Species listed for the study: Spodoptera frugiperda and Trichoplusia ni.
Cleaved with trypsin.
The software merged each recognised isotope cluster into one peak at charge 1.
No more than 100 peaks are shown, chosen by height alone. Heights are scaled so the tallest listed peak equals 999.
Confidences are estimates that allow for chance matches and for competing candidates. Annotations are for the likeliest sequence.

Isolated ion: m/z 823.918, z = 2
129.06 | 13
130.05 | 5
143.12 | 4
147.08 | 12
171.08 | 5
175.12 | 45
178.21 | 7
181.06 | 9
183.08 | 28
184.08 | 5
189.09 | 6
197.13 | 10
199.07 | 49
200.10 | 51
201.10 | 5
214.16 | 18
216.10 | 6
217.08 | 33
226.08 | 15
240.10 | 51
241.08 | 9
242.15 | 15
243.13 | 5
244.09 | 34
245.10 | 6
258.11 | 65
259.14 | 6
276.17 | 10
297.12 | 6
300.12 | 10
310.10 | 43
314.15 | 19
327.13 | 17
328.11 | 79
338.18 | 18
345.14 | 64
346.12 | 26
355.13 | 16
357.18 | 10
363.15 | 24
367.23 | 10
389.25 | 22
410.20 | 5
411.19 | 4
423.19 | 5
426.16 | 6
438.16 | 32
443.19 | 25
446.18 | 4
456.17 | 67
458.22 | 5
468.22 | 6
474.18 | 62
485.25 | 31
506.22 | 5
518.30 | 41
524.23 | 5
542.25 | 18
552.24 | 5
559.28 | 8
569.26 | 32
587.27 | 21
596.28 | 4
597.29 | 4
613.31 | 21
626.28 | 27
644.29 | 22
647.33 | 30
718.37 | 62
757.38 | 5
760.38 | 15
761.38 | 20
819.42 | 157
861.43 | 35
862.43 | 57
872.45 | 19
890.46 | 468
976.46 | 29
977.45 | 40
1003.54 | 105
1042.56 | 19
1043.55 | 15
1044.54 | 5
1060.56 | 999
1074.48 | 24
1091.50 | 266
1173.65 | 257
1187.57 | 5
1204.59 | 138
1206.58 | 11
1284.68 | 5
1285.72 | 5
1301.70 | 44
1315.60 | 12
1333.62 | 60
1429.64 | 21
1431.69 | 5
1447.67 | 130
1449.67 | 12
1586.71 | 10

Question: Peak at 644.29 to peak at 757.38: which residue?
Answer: That is a gap of 113.09, so it matches leucine or isoleucine (L/I) (residue mass 113.08).

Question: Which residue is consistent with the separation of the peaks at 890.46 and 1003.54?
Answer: Delta = 113.08; match: leucine or isoleucine (L/I) (residue mass 113.08).

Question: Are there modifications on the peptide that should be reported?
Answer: No modifications to list.

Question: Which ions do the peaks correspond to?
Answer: y10 1060.56, y8 890.46, y11 1173.65, y7 819.42, y9 1003.54, b3-H2O 328.11, b4-H2O 456.17, int. EQ 258.11, int. SEQ 345.14, b4 474.18, y6 718.37, int. EQ-H2O 240.10, b2-H2O 199.07, y1 175.12, y12 1301.70, y4 518.30, b2 217.08, b5-H2O 569.26, y5 647.33, b6-H2O 626.28, b3 346.12, b6 644.29, y3 389.25, b5 587.27, y8-H2O 872.45, y10-H2O 1042.56, int. QI-CO 214.16, int. SEQ-H2O 327.13, y10-NH3 1043.55, int. QI 242.15, y2 276.17, a5 559.28, y2-NH3 259.14, a2 189.09, int. SEQI 458.22, b7 757.38, y12-NH3 1284.68, int. EL 243.13

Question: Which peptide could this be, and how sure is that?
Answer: ESEQIGIATAEELTR
Match confidence: 99%

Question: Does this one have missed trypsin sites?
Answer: None.

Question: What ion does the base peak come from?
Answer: m/z 1060.56 is labelled y10, which refers to the last 10 residues (GIATAEELTR), charge 1+.

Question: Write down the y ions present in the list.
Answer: y1, y2, y3, y4, y5, y6, y7, y8, y9, y10, y11 and y12.

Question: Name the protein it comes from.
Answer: Synaptosomal-associated protein 29 (LOC113503064, A0A7E5WKM0, Trichoplusia ni), residues 84 to 98.